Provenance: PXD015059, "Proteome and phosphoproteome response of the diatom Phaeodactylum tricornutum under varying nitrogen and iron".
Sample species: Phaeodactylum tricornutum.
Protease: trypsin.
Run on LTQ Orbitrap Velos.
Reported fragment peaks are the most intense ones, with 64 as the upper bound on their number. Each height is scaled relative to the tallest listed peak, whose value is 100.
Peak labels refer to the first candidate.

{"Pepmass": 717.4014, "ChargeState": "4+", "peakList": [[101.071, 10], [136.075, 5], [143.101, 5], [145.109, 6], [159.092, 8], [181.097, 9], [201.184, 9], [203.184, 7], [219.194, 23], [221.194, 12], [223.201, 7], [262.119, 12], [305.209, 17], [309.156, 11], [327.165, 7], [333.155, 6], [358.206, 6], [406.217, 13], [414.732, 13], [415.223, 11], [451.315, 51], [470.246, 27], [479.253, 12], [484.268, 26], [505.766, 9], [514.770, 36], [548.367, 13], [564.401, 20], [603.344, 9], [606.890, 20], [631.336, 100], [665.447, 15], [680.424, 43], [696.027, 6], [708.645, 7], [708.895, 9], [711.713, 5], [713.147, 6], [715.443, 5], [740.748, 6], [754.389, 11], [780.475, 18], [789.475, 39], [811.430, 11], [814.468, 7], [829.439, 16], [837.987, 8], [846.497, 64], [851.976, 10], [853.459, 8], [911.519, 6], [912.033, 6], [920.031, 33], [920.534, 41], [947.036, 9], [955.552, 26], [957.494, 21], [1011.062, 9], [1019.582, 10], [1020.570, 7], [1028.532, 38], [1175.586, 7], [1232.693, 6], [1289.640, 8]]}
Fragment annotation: no assignments
Best candidate: no confident match